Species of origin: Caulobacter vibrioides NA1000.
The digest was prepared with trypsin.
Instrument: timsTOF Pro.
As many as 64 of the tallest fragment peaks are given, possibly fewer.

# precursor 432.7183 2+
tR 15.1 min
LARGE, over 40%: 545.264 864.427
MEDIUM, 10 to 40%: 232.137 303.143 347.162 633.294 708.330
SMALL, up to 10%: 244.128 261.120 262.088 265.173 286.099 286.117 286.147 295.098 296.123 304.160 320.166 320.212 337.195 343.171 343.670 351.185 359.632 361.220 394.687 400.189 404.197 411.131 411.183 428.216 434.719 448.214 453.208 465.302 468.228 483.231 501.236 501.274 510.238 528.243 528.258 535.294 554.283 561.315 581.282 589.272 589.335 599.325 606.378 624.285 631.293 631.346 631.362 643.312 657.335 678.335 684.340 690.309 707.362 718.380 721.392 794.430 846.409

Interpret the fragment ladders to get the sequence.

A neutral mass of 863.422 Da follows from the precursor at m/z 432.7183 with charge 2+.

y series, read from the C-terminus, starting from water plus a proton (19.018):
y2 232.137: +213.119 = a gap that may be G + R, or N + V (this step gives no order)
y3 347.162: +115.025 = D
y4 448.214: +101.052 = T
y5 545.264: +97.050 = P
What is left from the last y ion to MH+: 319.17 = a gap that may be R + Y (this step gives no order)

b ions: N-terminus first, starting mass one proton (1.007):
b2 320.166: +319.159 = a gap that may be R + Y (this step gives no order)
b 633.294: +313.128 = residues not identified by this step
b 690.309: +57.015 = G
From: last b ion; to: whole peptide (MH+ - H2O); difference: 156.11 = R

From these steps alone: [319.159]PTDGR.

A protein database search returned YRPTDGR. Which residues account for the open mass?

319.159 Da is YR, whose residues add up to 319.164.
Its calculated mass is 863.425 Da, and the precursor gives 863.422.

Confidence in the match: secure, 99%
Peak assignments: y2 +GR at 232.137 | y3 +D at 347.162 | y4 +T at 448.214 | y5 +P at 545.264 | y6^2 +R at 351.185 | b2 +YR at 320.166 | b5 +PTD at 633.294 | b6 +G at 690.309 | y5-17 at 528.243 | y6-17 at 684.340 | b2-17 at 303.143 | b3-17 at 400.189 | b4-17 at 501.236 | precursor at 864.427